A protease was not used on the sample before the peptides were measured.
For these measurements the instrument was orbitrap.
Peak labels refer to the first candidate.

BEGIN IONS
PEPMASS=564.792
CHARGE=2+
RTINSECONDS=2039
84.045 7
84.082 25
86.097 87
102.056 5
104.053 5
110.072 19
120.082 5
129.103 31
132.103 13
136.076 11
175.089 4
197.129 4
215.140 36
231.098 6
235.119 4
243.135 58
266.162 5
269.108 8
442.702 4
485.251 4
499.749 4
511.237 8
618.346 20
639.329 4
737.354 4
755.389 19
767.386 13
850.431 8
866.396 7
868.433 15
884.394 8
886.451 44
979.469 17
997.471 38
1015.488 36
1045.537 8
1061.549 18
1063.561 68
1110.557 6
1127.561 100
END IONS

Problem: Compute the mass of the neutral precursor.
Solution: Applying (m/z − 1.00728) × 2 yields 1127.569 Da.

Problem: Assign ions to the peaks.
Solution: y1 (132.103) | y5 (618.346) | y7 (886.451) | y8 (1015.488) | b2 (243.135) | b4 (511.237) | b5 (639.329) | b6 (767.386) | b7 (868.433) | b8 (997.471) | b7-H2O (850.431) | b8-H2O (979.469) | a2 (215.140) | int. TE (231.098) | int. HK (266.162) | int. MH (269.108) | imm. E-H2O (84.045) | imm. K-NH3 (84.082) | imm. L/I (86.097) | imm. E (102.056) | imm. M (104.053) | imm. H (110.072)

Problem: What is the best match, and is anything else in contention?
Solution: {"IEMHKQTEI": "99%"}

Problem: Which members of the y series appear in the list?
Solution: y1, y5, y7 and y8.